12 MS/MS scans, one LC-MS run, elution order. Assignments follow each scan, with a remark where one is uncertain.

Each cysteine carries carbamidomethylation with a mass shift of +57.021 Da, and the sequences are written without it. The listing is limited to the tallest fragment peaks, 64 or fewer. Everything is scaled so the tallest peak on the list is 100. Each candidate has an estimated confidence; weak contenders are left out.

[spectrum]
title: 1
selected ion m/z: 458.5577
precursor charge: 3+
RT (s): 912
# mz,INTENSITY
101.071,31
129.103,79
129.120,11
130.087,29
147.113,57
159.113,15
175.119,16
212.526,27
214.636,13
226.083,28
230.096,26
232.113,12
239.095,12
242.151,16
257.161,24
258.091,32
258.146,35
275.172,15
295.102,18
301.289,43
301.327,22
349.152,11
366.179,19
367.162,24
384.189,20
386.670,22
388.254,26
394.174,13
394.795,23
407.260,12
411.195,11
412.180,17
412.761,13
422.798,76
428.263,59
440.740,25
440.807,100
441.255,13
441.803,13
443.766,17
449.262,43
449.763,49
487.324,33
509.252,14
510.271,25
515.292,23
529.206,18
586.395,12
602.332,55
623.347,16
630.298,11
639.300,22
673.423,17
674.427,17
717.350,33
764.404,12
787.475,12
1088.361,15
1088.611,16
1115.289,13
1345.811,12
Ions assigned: y1 (175.119) | y4 (428.263) | y4++ (214.636) | y5 (515.292) | y5++ (258.146) | y6 (602.332) | y7 (717.350) | y10++ (509.252) | b2 (258.091) | b5 (529.206) | b7++ (386.670) | y2-NH3 (257.161) | y12-NH3++ (630.298) | b6-H2O (639.300) | a2 (230.096)
First choice: PCVGDKDSSPGVR (confident)
Modifications: only the fixed ones
Precursor error: +7.8 ppm
Taxon: Homo sapiens

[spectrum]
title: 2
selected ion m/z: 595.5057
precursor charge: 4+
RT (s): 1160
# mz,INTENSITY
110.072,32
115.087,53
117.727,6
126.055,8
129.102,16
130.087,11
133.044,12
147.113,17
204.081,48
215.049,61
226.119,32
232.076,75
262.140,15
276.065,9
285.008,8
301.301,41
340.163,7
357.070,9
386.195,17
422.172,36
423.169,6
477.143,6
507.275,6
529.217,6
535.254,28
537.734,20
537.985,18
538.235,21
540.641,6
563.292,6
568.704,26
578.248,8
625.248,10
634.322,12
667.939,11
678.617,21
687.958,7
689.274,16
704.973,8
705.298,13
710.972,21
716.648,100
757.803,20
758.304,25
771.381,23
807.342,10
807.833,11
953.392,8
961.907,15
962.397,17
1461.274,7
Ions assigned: y1 (147.113) | y2 (262.140) | y3 (422.172) | y4 (535.254) | y5 (634.322) | y6 (771.381) | y6++ (386.195) | y15++ (961.907) | y17+++ (716.648) | y17++++ (537.734) | b2 (232.076) | y1-H2O (129.102) | y1-NH3 (130.087) | y15-NH3++ (953.392) | a2 (204.081) | PQ internal (226.119) | CD internal (276.065) | PQN internal (340.163) | H immonium (110.072) | C(cam) immonium (133.044) | y17++++ iso1 (537.985) | y17++++ iso2 (538.235)
First choice: ACPQNCHCHSDLQHVICDK (probable)
Modifications: only the fixed ones
Precursor error: +6.9 ppm
Taxon: Homo sapiens

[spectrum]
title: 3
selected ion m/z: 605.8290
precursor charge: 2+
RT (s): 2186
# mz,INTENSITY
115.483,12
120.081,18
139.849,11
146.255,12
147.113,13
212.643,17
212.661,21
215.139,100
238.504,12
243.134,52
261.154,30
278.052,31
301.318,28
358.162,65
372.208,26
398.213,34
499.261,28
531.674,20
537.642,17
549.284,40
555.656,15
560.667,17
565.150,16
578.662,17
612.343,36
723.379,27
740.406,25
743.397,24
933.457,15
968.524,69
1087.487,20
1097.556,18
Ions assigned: y1 (147.113) | y2 (261.154) | y3 (398.213) | y4 (499.261) | y5 (612.343) | y6 (740.406) | y8 (968.524) | y9 (1097.556) | y9++ (549.284) | b2 (243.134) | b3 (358.162) | y6-NH3 (723.379) | b8-NH3 (933.457) | a2 (215.139)
First choice: LEDLQLTHNK (confident)
Modifications: none
Precursor error: +6.7 ppm
Taxon: Homo sapiens

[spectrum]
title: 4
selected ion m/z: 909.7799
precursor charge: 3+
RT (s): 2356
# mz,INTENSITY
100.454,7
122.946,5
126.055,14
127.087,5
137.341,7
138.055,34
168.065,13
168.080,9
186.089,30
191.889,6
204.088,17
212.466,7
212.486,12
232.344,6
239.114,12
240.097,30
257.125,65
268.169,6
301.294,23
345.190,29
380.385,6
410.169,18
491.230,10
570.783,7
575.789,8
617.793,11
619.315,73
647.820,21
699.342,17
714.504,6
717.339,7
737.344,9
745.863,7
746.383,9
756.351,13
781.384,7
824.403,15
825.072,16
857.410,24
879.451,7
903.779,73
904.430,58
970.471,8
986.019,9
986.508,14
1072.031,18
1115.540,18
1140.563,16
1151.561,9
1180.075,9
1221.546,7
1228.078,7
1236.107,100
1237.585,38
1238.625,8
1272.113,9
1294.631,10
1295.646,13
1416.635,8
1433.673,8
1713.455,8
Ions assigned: y3 (345.190) | y7 (699.342) | y8 (756.351) | y9 (857.410) | y12 (1140.563) | y12++ (570.783) | y13++ (619.315) | y14 (1294.631) | y14++ (647.820) | y19++ (879.451) | y21++ (986.019) | y23++ (1072.031) | y24++ (1115.540) | y27++ (1236.107) | y27+++ (824.403) | b2 (186.089) | b3 (257.125) | b16 (1433.673) | b16++ (717.339) | b17++ (745.863) | b2-H2O (168.080) | b3-H2O (239.114) | b3-NH3 (240.097) | b5-NH3 (410.169) | b16-NH3 (1416.635) | b17-NH3++ (737.344) | parent-H2O+++ (903.779)
First choice: QGAP[Oxidation]GASGDRGPP[Oxidation]GPVGPP[Oxidation]GLTGPAGEP[Oxidation]GR (unlikely) or QGAP[Oxidation]GASGDRGPPGP[Oxidation]VGPP[Oxidation]GLTGPAGEP[Oxidation]GR (unlikely)
Same sequence; the site is what is uncertain.

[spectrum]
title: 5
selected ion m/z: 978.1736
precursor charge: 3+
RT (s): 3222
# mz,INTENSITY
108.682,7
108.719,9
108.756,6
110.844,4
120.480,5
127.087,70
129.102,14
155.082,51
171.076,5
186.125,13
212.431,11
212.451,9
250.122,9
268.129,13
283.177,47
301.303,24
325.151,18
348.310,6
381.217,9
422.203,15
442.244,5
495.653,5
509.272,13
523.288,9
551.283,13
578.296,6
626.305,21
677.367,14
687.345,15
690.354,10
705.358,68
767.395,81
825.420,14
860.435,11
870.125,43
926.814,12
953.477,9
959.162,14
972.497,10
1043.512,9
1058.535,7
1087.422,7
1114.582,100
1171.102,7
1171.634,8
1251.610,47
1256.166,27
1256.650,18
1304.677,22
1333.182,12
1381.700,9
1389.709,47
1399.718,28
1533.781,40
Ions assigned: y4 (442.244) | y9 (825.420) | y10 (953.477) | y13 (1251.610) | y13++ (626.305) | y14++ (690.354) | y16 (1533.781) | y16++ (767.395) | y18++ (860.435) | y24++ (1114.582) | y25++ (1171.102) | y27++ (1256.166) | y28++ (1304.677) | y29++ (1333.182) | y30++ (1389.709) | y30+++ (926.814) | y31+++ (959.162) | b2 (155.082) | b3 (268.129) | b4 (325.151) | b5 (422.203) | b8 (705.358) | b12 (1043.512) | b16 (1399.718) | b3-H2O (250.122) | b8-H2O (687.345) | b16-H2O (1381.700) | a2 (127.087) | P[Oxidation]G internal (171.076) | GK internal (186.125) | PGK internal (283.177) | P[Oxidation]GPAGI internal (509.272) | P[Oxidation]GPP[Oxidation]GI internal (551.283)
First choice: GPP[Oxidation]GPP[Oxidation]GIP[Oxidation]GPAGISVPGKP[Oxidation]GQQGPTGAP[Oxidation]GPR (unlikely)

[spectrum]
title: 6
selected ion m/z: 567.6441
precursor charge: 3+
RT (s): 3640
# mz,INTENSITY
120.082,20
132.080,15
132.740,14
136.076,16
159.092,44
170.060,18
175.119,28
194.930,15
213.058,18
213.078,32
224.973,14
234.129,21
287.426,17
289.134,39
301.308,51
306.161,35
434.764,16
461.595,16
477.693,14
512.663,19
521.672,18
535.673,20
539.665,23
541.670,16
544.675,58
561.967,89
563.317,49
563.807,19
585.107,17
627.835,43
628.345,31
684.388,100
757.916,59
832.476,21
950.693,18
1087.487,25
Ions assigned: y1 (175.119) | y7 (832.476) | y9++ (563.317) | y10++ (627.835) | y11++ (684.388) | y12++ (757.916) | a2 (306.161) | parent-NH3+++ (561.967) | F immonium (120.082) | Y immonium (136.076) | W immonium (159.092)
First choice: WFLQ[Deamidated]HRPQVGYIR (probable)
Modifications: deamidation on Q4
Precursor error: +9.3 ppm

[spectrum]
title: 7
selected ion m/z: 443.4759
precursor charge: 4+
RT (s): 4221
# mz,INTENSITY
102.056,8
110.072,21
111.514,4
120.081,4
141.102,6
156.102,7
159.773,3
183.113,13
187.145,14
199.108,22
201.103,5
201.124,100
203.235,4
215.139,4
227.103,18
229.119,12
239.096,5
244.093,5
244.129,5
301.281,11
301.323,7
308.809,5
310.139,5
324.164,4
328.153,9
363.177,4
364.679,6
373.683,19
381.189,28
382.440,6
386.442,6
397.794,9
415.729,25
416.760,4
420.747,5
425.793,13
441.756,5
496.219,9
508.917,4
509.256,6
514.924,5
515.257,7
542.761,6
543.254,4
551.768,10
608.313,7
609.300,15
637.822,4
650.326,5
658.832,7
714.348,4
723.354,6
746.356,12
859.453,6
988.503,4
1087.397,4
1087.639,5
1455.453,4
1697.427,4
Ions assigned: y2 (244.129) | y3 (381.189) | y4 (496.219) | y5 (609.300) | y6 (746.356) | y6++ (373.683) | y7 (859.453) | y9++ (551.768) | y10++ (608.313) | y11++ (658.832) | y12++ (723.354) | y13+++ (514.924) | y13++++ (386.442) | b2 (229.119) | y2-NH3 (227.103) | y3-H2O (363.177) | y6-H2O++ (364.679) | y9-H2O++ (542.761) | y9-NH3++ (543.254) | y11-NH3++ (650.326) | y12-H2O++ (714.348) | a2 (201.124) | TL-CO internal (187.145) | TL internal (215.139) | NE internal (244.093) | PET-H2O internal (310.139) | PET internal (328.153) | E immonium (102.056) | H immonium (110.072) | y13+++ iso1 (515.257)
First choice: DLPETLNELHLDHN[Ammonia-loss]K (likely)

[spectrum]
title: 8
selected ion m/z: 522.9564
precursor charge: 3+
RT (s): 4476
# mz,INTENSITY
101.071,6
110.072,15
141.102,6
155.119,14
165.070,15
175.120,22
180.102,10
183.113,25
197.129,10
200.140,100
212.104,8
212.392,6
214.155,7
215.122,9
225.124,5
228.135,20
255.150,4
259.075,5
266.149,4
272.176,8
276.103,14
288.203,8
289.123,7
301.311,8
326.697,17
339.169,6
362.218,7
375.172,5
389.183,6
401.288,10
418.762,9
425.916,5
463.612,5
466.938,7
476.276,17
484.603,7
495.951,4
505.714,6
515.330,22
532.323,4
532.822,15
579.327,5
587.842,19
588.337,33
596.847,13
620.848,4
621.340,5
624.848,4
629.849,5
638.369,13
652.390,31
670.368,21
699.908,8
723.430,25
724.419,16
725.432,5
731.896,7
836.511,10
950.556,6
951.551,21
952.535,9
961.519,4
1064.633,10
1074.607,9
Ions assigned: y1 (175.120) | y2 (288.203) | y3 (401.288) | y4 (515.330) | y5 (652.390) | y5++ (326.697) | y6 (723.430) | y6++ (362.218) | y7 (836.511) | y7++ (418.762) | y8 (951.551) | y8++ (476.276) | y9 (1064.633) | y9++ (532.822) | y10++ (596.847) | y11++ (670.368) | b2 (228.135) | b3 (375.172) | y10-NH3++ (588.337) | y11-CH4SO++ (638.369) | a2 (200.140) | M[Oxidation]Q internal (276.103) | Q immonium (101.071) | H immonium (110.072)
First choice: NLM[Oxidation]QLN[Deamidated]LAHNILR (probable) or NLM[Oxidation]Q[Deamidated]LNLAHNILR (unlikely)
Same sequence; the site is what is uncertain.
Modifications: oxidation on M3 and deamidation on N6
Precursor error: +8.0 ppm
Taxon: Homo sapiens

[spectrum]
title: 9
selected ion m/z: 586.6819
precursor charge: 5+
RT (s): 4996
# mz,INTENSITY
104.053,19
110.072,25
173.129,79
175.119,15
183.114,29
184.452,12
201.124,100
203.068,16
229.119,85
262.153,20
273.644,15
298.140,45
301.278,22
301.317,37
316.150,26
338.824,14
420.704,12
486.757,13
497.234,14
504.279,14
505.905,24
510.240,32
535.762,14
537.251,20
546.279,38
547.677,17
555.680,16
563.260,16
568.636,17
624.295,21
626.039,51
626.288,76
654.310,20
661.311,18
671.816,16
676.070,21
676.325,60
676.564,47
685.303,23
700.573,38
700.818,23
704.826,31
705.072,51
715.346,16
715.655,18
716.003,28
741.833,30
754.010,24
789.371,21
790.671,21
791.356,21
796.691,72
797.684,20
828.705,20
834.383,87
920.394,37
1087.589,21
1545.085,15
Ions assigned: y1 (175.119) | y2 (262.153) | y4 (546.279) | y4++ (273.644) | y5 (661.311) | y6 (789.371) | y7 (920.394) | y8++ (510.240) | y10++ (624.295) | y12+++ (505.905) | y19+++ (796.691) | y20+++ (834.383) | b2 (229.119) | b3 (316.150) | b3-H2O (298.140) | a2 (201.124) | M immonium (104.053) | H immonium (110.072)
First choice: IDSLLEN[Deamidated]DRQQTHMLDVMQDHFSR (possible) or IDSLLENDRQQ[Deamidated]THMLDVMQDHFSR (unlikely) or IDSLLENDRQ[Deamidated]QTHMLDVMQDHFSR (unlikely)
Same sequence; the site is what is uncertain.

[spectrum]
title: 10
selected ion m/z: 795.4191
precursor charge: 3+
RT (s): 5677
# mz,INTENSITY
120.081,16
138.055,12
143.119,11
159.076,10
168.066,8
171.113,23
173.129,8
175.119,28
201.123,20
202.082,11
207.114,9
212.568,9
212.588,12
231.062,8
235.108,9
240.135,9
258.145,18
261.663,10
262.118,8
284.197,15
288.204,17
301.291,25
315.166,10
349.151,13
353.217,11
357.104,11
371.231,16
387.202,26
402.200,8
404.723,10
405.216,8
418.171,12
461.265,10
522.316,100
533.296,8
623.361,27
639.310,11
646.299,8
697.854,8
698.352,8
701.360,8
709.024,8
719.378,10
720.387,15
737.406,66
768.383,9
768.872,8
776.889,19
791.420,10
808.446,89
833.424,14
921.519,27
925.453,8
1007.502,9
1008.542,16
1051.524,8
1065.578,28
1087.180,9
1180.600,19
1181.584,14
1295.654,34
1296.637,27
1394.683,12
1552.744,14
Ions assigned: y1 (175.119) | y2 (288.204) | y4 (522.316) | y4++ (261.663) | y5 (623.361) | y6 (737.406) | y7 (808.446) | y7++ (404.723) | y8 (921.519) | y8++ (461.265) | y9 (1008.542) | y10 (1065.578) | y10++ (533.296) | y11 (1180.600) | y12 (1295.654) | y13 (1394.683) | y13++ (697.854) | y15 (1552.744) | y15++ (776.889) | y16++ (833.424) | y19++ (1007.502) | b2 (171.113) | b3 (284.197) | b4 (371.231) | b7 (719.378) | y6-NH3 (720.387) | y7-NH3 (791.420) | y12-H2O++ (639.310) | y15-NH3++ (768.383) | y18-NH3++ (925.453) | b4-H2O (353.217) | b7-H2O (701.360) | a2 (143.119) | SA internal (159.076) | LS-CO internal (173.129) | LS internal (201.123) | NS internal (202.082) | SF-CO internal (207.114) | DN[Deamidated] internal (231.062) | SF internal (235.108) | GLS-H2O internal (240.135) | GLS internal (258.145) | FN internal (262.118) | NSI internal (315.166) | SFN internal (349.151) | NSIS internal (402.200) | GLSF internal (405.216) | F immonium (120.081) | y13++ iso1 (698.352)
First choice: LGLSFNSISAVDN[Deamidated]GSLANTPHLR (confident)
Modifications: deamidation on N13
Precursor error: +9.3 ppm
Taxon: Homo sapiens

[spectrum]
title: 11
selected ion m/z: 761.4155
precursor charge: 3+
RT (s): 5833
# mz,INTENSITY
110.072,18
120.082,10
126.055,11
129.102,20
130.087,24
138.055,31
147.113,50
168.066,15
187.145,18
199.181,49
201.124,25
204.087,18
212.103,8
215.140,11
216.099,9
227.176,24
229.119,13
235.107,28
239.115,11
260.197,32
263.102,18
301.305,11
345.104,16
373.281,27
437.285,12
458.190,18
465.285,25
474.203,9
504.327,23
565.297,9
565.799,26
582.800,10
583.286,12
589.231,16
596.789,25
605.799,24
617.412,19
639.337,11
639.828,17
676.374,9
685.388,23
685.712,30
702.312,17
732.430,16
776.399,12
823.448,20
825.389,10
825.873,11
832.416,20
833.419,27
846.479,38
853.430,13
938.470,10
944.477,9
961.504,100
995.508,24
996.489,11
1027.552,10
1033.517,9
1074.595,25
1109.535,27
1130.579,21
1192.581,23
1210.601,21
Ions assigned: y1 (147.113) | y2 (260.197) | y18++ (1027.552) | b2 (229.119) | b8 (853.430) | y1-H2O (129.102) | y1-NH3 (130.087) | a2 (201.124)
First choice: DLPPDTTLLDLQNN[Deamidated]KITEIK (unlikely) or DLPPDTTLLDLQN[Deamidated]NKITEIK (unlikely) or DLPPDTTLLDLQ[Deamidated]NNKITEIK (unlikely)
Same sequence; the site is what is uncertain.

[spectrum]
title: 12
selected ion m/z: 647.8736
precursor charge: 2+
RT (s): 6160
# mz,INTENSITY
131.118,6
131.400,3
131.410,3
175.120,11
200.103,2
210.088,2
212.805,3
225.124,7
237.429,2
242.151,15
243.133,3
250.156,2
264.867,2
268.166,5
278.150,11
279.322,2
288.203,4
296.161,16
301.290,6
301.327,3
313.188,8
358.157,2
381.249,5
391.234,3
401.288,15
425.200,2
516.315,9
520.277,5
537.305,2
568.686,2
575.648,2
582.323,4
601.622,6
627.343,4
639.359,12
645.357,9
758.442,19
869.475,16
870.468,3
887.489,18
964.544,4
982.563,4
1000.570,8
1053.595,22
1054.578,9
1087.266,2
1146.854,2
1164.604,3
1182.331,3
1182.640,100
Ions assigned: y1 (175.120) | y2 (288.203) | y3 (401.288) | y4 (516.315) | y5 (645.357) | y6 (758.442) | y7 (869.475) | y8 (982.563) | y9 (1053.595) | b2 (242.151) | b3 (313.188) | b5 (537.305) | y5-H2O (627.343) | y8-H2O (964.544) | y10-H2O++ (582.323) | b2-NH3 (225.124) | b3-NH3 (296.161) | b5-NH3 (520.277) | parent-NH3++ (639.359) | QA internal (200.103) | LE internal (243.133)
First choice: IQAIE[Dehydrated]LEDLLR (possible)

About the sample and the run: Sample from Homo sapiens. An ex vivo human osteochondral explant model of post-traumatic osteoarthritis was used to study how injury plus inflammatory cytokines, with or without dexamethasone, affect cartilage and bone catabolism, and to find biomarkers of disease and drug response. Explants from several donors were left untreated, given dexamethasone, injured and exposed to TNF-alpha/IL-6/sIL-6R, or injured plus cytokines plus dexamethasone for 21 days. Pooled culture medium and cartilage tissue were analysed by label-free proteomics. Recorded for this sample: material: articular cartilage; clinical group: normal (Collins grade 0-1); treatment: no treatment; time: 21 days culture; medium: low-glucose phenol red-free DMEM. Cleavage enzyme: trypsin. The mass spectrometer used was Q Exactive HF-X, with HCD as the fragmentation method.